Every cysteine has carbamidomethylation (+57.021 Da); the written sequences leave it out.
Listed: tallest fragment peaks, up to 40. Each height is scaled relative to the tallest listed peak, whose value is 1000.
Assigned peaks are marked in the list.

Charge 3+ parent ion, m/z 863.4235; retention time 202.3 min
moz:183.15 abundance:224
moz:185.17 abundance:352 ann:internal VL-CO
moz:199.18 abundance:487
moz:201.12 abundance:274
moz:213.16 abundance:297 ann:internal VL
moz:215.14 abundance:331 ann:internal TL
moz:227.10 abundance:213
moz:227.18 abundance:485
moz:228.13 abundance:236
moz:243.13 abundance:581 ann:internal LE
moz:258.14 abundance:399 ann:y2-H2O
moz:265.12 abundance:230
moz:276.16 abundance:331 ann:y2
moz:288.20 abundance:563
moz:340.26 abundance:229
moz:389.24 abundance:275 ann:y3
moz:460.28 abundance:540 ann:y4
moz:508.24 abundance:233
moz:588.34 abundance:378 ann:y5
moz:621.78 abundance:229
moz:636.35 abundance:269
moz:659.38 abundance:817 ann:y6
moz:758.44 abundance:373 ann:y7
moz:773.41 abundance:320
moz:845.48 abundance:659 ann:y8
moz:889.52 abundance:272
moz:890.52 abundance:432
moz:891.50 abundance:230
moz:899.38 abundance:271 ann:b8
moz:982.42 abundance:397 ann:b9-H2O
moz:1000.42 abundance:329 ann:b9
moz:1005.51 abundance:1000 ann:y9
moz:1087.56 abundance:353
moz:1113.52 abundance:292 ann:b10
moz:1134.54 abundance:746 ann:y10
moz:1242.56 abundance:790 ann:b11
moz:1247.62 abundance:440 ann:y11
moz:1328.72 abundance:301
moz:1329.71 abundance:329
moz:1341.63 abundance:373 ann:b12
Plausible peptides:
1. VGQDQNQETLEVLECSVAQAIEK	0.99
Chemical formula: C107H178N30O42S
Theoretical neutral mass: 2587.2436 Da
Precursor mass error: +2.0 ppm
Observed mass: 2587.249 Da
Order taken from the database: V1-E8, E22-K23

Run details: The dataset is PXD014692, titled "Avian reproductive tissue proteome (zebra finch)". Organism: Taeniopygia guttata. Gonads dounced in RIPA buffer, 150 µg protein run on NuPAGE gel, 4 molecular-weight fractions per sample, in-gel trypsin digestion, StageTip desalting; EASY-nLC 1200 C18 215-min gradient, Q Exactive HF Top20 DDA, MaxQuant LFQ. Recorded for this sample: run type: fraction series; extract: RIPA buffer protein extract, SDS-PAGE in-gel tryptic digest. Proteolytic enzyme: trypsin. MS/MS fragmentation: HCD.